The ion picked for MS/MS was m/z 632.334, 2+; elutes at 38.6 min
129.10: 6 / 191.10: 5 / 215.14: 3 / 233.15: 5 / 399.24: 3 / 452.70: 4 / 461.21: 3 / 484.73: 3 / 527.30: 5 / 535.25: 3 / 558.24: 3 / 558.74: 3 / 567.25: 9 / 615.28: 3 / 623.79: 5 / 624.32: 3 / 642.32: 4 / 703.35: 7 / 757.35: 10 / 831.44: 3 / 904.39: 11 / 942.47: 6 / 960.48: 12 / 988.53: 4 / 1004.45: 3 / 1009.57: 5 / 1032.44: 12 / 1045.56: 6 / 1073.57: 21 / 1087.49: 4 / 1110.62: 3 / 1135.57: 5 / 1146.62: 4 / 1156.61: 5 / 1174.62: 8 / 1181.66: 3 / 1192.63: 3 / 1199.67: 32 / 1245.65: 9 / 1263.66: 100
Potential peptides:
  KM(ox)DQLAKELTA: 0.99
Molecular formula: C53H94N14O19S; Intensity explained: 55%; Bond coverage: 7 of 10; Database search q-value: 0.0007; From protein: Chromogranin-A (CHGA, P10645); Protein positions: 344-354; Taxon: Homo sapiens; Observed mass: 1262.653 Da
Ions assigned:
- y2, 191.10
- b5-17, 615.28
- b6, 703.35
- b7, 831.44
- b8-18, 942.47
- b8, 960.48
- y9, 988.53
- b9-64, 1009.57
- b9, 1073.57
- b10-64, 1110.62
- y10, 1135.57
- a10, 1146.62
- b10-18, 1156.61
- b10, 1174.62
- parent, 1263.66
Likely interfering peptide: REIQDDM(ox)QTL (2+, m/z 632.80): y2 233.15, b3 399.24, b4 527.30, b5 642.32, b6 757.35, b7 904.39, b8 1032.44

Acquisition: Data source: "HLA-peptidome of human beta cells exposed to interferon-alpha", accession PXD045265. The sample was sourced from Homo sapiens. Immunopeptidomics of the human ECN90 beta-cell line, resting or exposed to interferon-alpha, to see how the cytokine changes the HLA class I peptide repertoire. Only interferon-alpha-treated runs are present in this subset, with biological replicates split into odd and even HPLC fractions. Conditions of this sample: strain: ECN90 beta-cell line; material: pancreatic beta cells; treatment: interferon-alpha; fraction: odd HPLC fractions pool. No protease step here; the peptides were measured undigested. Mass spectrometer: Q Exactive HF.